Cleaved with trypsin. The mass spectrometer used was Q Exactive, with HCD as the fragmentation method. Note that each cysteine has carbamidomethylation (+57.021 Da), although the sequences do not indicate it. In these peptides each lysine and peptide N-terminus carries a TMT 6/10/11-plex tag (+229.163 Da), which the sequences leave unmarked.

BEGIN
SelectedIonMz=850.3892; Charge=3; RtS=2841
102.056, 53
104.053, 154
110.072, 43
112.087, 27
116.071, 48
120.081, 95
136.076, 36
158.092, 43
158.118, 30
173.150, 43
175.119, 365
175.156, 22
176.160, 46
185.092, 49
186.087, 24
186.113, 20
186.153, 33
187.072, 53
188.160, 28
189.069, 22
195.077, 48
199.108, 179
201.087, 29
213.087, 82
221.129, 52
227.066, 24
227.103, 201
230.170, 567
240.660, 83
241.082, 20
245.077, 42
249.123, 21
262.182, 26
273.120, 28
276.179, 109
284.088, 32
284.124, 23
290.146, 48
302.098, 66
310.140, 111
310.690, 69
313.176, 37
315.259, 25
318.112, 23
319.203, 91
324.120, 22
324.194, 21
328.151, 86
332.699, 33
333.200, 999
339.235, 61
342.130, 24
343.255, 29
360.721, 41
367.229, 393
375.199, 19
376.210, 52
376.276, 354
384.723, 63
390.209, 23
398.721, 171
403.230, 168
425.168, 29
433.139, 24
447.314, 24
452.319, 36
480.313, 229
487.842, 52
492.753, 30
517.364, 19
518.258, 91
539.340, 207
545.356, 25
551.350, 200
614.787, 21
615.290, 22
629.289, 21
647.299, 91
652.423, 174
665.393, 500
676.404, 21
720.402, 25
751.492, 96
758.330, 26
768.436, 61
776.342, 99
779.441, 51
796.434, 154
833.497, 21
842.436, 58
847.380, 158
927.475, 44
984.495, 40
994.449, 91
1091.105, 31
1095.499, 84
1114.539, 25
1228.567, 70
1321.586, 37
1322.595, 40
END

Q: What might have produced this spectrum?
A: HLANMMGEDPETFAEEDIDR, probability 99%

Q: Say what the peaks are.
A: {"imm E": 102.06, "imm M": 104.05, "imm H": 110.07, "imm R-NH3": 112.09, "imm F": 120.08, "y(1)-NH3": 158.09, "y(1)": 175.12, "DP-CO internal": 185.09, "AN internal": 186.09, "GE internal": 187.07, "MG internal": 189.07, "PE-CO internal": 199.11, "AE internal": 201.09, "DP internal": 213.09, "TF-CO internal": 221.13, "ED-H2O internal": 227.07, "PE internal": 227.10, "intact tag": 230.17, "b(2)^2": 240.66, "ED internal": 245.08, "TF internal": 249.12, "y(2)-NH3": 273.12, "b(3)^2": 276.18, "GED-H2O internal": 284.09, "y(2)": 290.15, "GED internal": 302.10, "PET-H2O internal": 310.14, "MGE internal": 318.11, "EDP-H2O internal": 324.12, "b(4)-H2O^2": 324.19, "PET internal": 328.15, "b(4)^2": 333.20, "a(1)": 339.24, "EDP internal": 342.13, "b(1)": 367.23, "b(5)-NH3^2": 390.21, "b(5)^2": 398.72, "y(3)": 403.23, "MGED internal": 433.14, "a(2)": 452.32, "b(2)": 480.31, "b(7)^2": 492.75, "y(4)": 518.26, "b(3)": 551.35, "b(9)^2": 614.79, "b(9)^2 M+1": 615.29, "y(5)-H2O": 629.29, "y(5)": 647.30, "b(4)": 665.39, "y(6)-H2O": 758.33, "a(5)": 768.44, "y(6)": 776.34, "b(5)": 796.43, "y(7)": 847.38, "b(6)": 927.48, "b(7)": 984.50, "y(8)": 994.45, "y(9)": 1095.50, "b(9)": 1228.57, "y(11)": 1321.59, "y(11) M+1": 1322.60}